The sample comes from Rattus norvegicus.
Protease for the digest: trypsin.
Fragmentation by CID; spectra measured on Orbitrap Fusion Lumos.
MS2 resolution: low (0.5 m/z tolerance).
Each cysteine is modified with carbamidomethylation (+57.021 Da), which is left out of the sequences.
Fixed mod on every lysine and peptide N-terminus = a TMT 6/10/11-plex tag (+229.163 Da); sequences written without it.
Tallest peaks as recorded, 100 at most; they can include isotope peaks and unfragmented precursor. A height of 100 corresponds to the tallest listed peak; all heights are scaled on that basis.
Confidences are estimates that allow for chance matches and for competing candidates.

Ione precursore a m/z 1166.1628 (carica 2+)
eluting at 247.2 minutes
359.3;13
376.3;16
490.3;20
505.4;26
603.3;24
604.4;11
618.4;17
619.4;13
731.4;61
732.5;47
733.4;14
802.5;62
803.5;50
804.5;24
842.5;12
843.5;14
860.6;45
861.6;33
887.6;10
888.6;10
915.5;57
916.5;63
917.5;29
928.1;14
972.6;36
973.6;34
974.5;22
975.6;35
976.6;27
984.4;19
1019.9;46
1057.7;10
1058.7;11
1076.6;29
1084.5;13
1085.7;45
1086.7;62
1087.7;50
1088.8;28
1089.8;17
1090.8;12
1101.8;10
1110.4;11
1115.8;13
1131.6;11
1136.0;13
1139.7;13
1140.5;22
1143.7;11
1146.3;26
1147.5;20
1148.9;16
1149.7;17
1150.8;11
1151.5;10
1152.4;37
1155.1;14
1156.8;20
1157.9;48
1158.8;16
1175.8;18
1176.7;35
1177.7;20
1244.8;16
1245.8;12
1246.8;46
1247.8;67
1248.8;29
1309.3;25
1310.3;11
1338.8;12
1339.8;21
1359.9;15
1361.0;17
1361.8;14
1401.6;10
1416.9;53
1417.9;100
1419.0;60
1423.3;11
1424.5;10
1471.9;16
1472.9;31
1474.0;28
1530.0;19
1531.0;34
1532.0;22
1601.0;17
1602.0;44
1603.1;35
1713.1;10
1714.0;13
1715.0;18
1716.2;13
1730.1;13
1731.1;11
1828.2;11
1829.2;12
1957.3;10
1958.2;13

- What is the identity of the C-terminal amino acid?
  Lysine (K)

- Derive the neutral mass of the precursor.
  2330.311 Da. Working: subtract the proton mass 1.00728 from the m/z, then multiply by 2.

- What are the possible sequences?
  EMLQALGLASIDELIEK, high, 99%

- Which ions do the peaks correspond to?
  y1 = 376.3; y2 = 505.4; y3 = 618.4; y5 = 860.6; y6 = 975.6; y8 = 1175.8; y9 = 1246.8; y10 = 1359.9; y11 = 1416.9; y12 = 1530.0; y13 = 1601.0; b1 = 359.3; b2 = 490.3; b3 = 603.3; b4 = 731.4; b5 = 802.5; b6 = 915.5; b7 = 972.6; b8 = 1085.7; b9 = 1156.8; b12 = 1471.9; b14 = 1714.0; y5-H2O = 842.5; y5-NH3 = 843.5; b9-NH3 = 1139.7; b11-H2O = 1338.8; b11-NH3 = 1339.8; a6 = 887.6; b3 13C = 604.4; y6 13C = 976.6